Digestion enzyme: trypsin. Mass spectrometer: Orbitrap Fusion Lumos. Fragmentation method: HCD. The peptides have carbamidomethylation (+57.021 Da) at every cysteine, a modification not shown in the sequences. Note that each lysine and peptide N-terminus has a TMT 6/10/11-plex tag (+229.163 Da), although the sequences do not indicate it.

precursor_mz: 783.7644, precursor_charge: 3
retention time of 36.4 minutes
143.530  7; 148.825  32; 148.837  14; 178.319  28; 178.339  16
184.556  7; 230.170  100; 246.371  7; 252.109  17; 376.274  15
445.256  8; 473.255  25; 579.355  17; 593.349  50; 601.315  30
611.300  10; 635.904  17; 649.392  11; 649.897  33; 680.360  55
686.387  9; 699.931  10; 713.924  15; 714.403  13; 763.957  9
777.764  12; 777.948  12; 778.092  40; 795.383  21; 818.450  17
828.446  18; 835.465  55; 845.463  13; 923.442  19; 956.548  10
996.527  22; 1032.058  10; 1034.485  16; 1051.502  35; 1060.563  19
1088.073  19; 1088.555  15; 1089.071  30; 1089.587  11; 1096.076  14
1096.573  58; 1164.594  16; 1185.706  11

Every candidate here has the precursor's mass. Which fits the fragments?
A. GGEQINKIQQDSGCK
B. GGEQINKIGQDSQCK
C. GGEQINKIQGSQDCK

Selected: A, GGEQINKIQQDSGCK.

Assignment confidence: very strong
Fragment ions: 230.170 [cleaved tag]; 835.465 [b11^2+]; 680.360 [y4]; 593.349 [b7^2+]; 778.092 [prec-NH3^3+]; 1051.502 [y7]; 649.897 [b8^2+]; 601.315 [b4]; 473.255 [b3]; 795.383 [y5]; 923.442 [y6]; 828.446 [b6]; 818.450 [y10^2+]; 1164.594 [y8]; 1034.485 [y7-NH3]; 376.274 [y1]; 713.924 [b9^2+]; 714.403 [b5]; 777.764 [prec-H2O^3+]; 777.948 [b10^2+]; 1185.706 [b7]; 1032.058 [y14^2+]; 445.256 [a3]